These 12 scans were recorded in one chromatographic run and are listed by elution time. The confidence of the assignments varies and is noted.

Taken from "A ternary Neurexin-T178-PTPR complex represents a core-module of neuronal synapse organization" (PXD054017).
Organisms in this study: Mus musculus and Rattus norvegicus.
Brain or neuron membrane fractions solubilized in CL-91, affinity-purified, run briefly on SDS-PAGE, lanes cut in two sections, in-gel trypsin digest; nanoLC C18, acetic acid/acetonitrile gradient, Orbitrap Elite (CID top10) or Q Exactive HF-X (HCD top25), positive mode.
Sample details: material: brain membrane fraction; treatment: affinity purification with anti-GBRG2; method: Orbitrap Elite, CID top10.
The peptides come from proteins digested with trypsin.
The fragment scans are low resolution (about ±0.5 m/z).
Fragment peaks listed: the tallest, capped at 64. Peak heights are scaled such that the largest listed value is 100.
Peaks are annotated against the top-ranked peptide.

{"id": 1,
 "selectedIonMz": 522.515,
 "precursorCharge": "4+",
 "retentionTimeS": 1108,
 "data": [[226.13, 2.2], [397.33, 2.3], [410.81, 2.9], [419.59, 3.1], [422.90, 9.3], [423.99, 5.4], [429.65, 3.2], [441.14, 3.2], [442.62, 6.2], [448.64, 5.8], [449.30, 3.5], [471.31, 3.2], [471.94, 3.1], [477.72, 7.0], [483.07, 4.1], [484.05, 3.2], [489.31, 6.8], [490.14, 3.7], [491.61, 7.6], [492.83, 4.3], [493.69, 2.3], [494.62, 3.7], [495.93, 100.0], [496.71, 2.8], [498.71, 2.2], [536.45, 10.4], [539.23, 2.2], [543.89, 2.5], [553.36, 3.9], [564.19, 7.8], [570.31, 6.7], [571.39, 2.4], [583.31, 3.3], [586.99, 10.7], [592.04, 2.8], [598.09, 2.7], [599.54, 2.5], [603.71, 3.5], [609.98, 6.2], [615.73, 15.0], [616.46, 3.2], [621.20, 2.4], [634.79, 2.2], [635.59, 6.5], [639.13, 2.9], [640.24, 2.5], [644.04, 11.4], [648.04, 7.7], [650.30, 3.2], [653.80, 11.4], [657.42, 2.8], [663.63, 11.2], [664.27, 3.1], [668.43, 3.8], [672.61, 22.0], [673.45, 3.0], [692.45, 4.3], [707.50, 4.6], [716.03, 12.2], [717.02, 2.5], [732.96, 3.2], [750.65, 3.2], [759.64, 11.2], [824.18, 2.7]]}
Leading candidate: no peptide assigned

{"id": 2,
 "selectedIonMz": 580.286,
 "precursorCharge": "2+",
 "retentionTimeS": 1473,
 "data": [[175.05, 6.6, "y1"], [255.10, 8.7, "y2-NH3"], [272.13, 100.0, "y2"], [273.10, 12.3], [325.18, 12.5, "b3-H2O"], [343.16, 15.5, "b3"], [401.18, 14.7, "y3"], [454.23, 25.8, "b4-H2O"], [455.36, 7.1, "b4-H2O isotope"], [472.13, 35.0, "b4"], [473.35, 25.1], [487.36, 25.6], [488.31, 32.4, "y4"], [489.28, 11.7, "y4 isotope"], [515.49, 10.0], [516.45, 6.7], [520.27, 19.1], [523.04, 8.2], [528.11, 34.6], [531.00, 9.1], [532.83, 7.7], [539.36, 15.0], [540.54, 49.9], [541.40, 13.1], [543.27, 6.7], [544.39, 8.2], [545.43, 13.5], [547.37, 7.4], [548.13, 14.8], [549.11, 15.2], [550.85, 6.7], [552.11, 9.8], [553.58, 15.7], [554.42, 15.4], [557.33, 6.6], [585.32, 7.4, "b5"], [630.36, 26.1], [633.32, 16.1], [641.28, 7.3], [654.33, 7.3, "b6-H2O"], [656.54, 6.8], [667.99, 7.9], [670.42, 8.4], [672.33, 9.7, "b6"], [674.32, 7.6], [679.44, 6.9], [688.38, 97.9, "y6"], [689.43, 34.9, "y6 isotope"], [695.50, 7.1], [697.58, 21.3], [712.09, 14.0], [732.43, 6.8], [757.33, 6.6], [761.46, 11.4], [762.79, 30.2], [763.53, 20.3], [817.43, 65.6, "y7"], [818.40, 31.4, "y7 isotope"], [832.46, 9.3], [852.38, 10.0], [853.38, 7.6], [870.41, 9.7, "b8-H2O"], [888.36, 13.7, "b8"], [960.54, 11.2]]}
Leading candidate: (+27.99)-GEKELSSEPR
Match confidence: 75%
Next best: GEK(+27.99)ELSSEPR - 15%
These differ only in where the modification sits.

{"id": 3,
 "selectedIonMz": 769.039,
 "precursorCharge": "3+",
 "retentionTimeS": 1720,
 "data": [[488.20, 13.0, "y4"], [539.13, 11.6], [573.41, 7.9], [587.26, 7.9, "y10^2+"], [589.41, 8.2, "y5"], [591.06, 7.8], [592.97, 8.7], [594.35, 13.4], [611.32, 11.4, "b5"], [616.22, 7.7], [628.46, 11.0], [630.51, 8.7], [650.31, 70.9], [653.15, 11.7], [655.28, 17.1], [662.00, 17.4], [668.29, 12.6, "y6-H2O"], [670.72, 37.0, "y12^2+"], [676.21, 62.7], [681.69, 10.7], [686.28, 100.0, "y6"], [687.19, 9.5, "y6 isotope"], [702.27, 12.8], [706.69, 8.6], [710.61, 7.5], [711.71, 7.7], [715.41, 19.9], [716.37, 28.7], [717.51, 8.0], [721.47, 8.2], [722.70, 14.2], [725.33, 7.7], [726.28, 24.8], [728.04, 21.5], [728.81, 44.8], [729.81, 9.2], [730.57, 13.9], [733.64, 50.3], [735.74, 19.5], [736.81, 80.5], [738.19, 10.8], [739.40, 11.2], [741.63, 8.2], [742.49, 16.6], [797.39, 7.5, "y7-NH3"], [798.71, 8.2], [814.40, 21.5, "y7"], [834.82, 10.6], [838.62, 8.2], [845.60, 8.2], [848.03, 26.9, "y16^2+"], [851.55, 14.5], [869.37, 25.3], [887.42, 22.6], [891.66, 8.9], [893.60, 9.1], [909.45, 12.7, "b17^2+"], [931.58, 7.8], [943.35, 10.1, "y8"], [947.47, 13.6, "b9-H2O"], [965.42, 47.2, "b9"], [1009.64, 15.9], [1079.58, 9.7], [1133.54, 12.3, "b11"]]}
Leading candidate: (+27.99)-TKPQQPAGEPATQEQPTPESR
Match confidence: 25%
Next best: T(+27.99)KPQQPAGEPATQEQPTPESR - 5%
These differ only in where the modification sits.

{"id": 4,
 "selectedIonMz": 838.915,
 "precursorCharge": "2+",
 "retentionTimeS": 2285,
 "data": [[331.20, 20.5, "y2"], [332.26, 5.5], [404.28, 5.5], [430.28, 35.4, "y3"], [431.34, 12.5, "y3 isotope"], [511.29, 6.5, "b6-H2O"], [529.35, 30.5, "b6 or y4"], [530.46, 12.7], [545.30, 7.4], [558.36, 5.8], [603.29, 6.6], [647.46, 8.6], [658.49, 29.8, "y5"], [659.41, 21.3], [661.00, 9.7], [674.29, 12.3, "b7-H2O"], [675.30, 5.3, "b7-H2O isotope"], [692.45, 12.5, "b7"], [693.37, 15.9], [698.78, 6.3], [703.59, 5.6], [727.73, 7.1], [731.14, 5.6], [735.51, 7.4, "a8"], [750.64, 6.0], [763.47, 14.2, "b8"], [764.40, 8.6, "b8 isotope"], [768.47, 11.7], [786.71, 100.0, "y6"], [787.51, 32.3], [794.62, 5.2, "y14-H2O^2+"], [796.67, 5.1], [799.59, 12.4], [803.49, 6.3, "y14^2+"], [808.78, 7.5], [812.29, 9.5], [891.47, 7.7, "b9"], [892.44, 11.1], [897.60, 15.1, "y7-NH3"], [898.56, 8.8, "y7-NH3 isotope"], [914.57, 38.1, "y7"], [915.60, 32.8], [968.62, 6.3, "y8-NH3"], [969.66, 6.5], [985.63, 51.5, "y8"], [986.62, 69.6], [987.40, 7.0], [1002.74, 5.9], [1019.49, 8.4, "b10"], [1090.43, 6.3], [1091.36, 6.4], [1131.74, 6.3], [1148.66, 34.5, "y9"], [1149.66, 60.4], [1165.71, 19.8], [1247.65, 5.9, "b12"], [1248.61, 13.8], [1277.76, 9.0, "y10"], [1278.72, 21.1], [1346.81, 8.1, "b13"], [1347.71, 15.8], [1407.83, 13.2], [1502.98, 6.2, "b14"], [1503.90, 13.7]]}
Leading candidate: AAGAEEYAQQEVVK(+27.99)R
Match confidence: 90%
Molecular formula: C71H113N21O26; Intensity explained: 49%

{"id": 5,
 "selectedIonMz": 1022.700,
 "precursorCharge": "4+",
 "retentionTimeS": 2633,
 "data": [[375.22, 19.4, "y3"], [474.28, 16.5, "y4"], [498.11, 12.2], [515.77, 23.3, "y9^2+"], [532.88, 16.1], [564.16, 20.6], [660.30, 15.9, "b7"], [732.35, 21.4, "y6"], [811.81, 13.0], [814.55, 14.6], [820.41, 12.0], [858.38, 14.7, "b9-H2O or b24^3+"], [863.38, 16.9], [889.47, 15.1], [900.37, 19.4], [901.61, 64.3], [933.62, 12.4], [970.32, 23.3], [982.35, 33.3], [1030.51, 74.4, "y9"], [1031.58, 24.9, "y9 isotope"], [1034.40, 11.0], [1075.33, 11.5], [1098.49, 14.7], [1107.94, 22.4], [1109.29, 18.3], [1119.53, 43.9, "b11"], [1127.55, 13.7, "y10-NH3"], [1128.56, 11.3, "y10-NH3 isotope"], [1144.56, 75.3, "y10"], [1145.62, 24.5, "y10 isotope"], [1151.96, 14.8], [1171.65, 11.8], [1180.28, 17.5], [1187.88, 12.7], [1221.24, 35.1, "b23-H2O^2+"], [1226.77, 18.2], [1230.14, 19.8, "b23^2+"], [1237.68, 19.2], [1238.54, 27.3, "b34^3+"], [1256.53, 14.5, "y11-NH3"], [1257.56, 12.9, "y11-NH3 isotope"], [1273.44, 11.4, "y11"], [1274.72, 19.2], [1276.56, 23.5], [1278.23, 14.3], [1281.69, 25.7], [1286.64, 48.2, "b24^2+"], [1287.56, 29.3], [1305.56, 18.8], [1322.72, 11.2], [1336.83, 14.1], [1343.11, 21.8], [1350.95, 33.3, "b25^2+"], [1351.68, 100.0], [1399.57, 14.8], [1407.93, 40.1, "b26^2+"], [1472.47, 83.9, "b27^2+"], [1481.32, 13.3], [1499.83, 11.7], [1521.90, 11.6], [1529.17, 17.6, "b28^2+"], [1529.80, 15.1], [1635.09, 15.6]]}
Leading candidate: NQATSASSEKDNDDDQSDKGTYTIELENPNSEEVEAR picked at isotope +1
Match confidence: 65%
Next best: NQATSASSEKDN(+0.98)DDDQSDKGTYTIELENPNSEEVEAR - 10%; NQATSASSEKDNDDDQSDKGTYTIELEN(+0.98)PNSEEVEAR - 5%

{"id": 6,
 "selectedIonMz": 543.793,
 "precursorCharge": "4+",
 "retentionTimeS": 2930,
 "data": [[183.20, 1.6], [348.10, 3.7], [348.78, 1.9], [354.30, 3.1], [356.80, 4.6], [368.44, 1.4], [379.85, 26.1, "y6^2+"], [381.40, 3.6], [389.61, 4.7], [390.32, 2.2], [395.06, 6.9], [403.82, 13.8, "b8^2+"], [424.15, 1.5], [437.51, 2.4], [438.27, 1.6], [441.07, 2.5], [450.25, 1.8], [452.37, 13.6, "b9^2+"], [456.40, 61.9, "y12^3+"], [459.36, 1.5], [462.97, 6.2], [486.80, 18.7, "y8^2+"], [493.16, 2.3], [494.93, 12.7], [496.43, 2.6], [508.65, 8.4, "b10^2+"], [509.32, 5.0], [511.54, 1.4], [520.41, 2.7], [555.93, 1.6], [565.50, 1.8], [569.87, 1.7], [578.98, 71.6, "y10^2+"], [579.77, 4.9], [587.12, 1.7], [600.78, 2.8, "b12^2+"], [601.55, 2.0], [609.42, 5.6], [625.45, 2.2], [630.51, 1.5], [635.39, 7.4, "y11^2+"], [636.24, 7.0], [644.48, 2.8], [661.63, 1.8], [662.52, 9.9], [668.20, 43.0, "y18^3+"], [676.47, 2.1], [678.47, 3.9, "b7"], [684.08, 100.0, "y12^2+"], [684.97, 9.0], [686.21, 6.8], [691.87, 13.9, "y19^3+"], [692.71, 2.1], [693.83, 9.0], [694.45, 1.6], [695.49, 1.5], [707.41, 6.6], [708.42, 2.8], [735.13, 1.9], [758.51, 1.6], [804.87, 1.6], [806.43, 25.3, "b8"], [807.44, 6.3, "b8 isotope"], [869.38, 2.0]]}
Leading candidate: VAAGHELQPLAIVDQRPS(+27.99)SR
Match confidence: 45%
Next best: VAAGHELQPLAIVDQRPSS(+27.99)R - 45%
These differ only in where the modification sits.

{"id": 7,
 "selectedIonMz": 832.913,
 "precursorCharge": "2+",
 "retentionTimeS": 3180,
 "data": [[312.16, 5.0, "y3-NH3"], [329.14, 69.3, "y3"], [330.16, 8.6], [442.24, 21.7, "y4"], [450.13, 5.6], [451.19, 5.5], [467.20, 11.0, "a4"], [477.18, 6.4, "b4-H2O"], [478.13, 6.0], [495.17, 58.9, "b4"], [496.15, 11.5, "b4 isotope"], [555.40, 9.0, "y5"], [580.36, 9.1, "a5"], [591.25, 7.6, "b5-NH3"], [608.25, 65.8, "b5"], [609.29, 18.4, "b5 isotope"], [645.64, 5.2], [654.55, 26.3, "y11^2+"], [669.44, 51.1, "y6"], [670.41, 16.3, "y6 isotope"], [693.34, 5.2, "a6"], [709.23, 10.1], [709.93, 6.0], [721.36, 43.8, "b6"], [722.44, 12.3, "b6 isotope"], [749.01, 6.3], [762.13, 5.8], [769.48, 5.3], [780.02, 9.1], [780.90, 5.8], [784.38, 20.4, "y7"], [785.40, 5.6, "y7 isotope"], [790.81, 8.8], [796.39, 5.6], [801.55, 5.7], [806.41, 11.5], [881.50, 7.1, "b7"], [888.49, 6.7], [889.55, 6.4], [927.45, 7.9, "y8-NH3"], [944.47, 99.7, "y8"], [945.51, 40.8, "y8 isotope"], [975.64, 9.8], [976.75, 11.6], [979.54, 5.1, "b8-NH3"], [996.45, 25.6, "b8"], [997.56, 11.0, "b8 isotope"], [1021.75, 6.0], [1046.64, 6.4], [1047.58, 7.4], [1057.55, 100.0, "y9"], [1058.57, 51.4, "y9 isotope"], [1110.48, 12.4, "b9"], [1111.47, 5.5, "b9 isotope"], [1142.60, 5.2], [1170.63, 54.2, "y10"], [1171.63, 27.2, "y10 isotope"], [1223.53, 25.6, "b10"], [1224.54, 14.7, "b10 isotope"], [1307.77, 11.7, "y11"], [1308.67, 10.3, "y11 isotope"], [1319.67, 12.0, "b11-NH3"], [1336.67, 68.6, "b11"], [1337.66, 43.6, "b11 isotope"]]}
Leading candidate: (+27.99)-SNQHLIC(+57.02)DNLLPGR
Match confidence: 60%
Next best: S(+27.99)NQHLIC(+57.02)DNLLPGR - 25%
These differ only in where the modification sits.

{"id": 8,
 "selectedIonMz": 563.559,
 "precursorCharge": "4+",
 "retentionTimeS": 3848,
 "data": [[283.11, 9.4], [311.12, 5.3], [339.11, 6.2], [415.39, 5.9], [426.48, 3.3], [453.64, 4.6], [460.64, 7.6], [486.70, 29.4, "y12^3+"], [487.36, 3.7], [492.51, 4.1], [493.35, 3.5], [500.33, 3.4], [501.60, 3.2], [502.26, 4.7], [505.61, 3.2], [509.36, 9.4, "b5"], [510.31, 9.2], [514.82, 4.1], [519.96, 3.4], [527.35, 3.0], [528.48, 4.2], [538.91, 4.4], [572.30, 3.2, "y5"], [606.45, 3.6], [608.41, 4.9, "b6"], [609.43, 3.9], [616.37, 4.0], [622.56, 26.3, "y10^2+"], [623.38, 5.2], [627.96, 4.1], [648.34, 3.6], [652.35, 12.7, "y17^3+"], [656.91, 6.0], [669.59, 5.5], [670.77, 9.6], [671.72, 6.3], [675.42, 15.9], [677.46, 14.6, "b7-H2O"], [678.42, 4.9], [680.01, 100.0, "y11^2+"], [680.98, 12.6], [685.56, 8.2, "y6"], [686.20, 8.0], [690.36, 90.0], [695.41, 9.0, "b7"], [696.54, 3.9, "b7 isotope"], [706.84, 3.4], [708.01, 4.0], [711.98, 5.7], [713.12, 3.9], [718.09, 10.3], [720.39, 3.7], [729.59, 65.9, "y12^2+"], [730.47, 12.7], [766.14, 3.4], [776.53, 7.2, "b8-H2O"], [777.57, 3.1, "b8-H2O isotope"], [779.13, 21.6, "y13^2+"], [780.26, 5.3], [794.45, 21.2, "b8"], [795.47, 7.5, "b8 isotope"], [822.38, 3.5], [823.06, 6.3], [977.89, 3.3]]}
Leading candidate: VPTPNVSVVDLT(+27.99)C(+57.02)RLEKPAK
Match confidence: 75%
Next best: VPTPNVSVVDLTC(+57.02)RLEK(+27.99)PAK - 10%
These differ only in where the modification sits.

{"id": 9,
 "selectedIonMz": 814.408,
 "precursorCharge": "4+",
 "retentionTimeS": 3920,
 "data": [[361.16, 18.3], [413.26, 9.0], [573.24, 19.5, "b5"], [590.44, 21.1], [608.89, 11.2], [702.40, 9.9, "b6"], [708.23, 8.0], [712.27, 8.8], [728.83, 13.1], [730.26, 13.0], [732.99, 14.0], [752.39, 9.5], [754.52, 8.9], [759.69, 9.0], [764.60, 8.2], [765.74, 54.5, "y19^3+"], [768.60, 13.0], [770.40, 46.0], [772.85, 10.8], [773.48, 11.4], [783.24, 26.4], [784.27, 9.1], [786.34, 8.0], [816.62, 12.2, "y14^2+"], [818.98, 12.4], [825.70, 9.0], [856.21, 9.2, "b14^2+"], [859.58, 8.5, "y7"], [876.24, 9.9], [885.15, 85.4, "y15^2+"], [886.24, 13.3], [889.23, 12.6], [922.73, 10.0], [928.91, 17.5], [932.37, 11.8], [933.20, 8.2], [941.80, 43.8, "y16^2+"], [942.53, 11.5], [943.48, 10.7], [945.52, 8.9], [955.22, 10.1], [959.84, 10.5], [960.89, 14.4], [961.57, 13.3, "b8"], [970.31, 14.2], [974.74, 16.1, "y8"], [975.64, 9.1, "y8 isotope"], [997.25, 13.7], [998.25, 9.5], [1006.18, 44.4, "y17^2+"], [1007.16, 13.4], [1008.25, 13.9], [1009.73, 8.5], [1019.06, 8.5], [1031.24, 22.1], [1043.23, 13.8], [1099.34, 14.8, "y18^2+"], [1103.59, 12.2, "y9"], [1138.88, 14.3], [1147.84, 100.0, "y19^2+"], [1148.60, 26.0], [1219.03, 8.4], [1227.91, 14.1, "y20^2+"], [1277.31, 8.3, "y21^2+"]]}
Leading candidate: (+27.99)-SIDKTEVC(+57.02)PWEIHSQSLLEDENRLISK
Match confidence: 50%
Next best: S(+27.99)IDKTEVC(+57.02)PWEIHSQSLLEDENRLISK - 15%; SIDK(+27.99)TEVC(+57.02)PWEIHSQSLLEDENRLISK - 15%; SIDKT(+27.99)EVC(+57.02)PWEIHSQSLLEDENRLISK - 10%
These differ only in where the modification sits.

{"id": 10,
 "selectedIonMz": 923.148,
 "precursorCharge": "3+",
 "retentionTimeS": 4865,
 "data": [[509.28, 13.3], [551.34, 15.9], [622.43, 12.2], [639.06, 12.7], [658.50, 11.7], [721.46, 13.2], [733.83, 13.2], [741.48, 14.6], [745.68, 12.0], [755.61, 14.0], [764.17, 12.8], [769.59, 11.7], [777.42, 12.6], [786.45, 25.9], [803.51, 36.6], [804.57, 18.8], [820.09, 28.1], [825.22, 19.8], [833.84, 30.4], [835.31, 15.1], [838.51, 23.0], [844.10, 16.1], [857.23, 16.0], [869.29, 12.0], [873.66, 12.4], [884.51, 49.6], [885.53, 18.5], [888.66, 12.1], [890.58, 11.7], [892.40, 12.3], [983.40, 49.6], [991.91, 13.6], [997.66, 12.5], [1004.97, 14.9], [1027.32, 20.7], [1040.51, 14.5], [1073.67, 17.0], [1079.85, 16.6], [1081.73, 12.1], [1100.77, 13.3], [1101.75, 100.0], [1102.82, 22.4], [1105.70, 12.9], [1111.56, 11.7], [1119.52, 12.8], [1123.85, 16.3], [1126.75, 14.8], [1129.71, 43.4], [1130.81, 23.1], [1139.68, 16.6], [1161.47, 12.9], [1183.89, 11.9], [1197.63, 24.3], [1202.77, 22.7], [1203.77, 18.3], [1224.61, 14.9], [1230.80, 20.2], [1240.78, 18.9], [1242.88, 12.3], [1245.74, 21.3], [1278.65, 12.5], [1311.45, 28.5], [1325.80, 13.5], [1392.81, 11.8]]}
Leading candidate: not identified

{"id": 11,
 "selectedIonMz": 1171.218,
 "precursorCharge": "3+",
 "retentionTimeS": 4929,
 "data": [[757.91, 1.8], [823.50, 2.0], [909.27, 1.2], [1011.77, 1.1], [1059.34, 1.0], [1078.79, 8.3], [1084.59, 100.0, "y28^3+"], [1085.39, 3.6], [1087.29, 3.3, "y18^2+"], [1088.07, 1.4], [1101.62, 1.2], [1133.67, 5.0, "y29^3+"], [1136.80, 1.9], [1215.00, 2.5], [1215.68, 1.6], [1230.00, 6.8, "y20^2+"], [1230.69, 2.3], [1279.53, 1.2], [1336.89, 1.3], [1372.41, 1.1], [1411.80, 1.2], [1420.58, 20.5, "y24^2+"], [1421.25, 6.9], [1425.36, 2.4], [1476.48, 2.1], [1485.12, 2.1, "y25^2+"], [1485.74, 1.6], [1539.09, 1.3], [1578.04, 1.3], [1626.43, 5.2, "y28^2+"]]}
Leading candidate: IFPGQEPANVWVGWITSDFHQ(+0.98)YDTGFDLDR
Match confidence: 95%
Molecular formula: C163H223N39O49; Intensity explained: 74%

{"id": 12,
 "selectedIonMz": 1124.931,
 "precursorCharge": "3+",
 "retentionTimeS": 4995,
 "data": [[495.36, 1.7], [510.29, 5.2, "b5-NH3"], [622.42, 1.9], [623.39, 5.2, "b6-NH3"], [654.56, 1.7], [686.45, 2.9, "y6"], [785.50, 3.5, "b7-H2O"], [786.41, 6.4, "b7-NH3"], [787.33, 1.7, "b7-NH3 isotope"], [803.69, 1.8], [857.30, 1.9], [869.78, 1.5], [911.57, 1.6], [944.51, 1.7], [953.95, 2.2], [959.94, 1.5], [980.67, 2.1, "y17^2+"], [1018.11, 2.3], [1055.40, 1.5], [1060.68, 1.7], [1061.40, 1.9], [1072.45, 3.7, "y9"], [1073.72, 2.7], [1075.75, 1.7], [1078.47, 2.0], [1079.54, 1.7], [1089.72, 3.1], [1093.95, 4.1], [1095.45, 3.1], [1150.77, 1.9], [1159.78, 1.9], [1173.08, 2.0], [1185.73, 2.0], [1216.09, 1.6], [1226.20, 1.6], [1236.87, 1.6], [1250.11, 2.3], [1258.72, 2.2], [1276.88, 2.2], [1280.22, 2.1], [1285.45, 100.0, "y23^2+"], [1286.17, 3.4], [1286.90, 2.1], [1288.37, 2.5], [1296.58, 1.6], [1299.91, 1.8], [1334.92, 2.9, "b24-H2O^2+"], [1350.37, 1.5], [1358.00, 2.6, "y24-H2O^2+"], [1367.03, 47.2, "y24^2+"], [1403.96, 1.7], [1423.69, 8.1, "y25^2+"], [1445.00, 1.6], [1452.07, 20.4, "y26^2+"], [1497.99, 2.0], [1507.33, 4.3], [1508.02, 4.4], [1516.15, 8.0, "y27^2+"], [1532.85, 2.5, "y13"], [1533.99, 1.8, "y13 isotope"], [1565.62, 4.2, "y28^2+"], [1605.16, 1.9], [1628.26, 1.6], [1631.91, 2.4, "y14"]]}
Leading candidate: QNVQGLYPQSALLNTIVEFALKEEPVDVEK picked at isotope +1
Match confidence: 85%
Next best: QNVQGLYPQSALLN(+0.98)TIVEFALKEEPVDVEK - 10%
The extra dalton could be deamidation or an isotope peak.
Molecular formula: C152H243N37O49; Intensity explained: 71%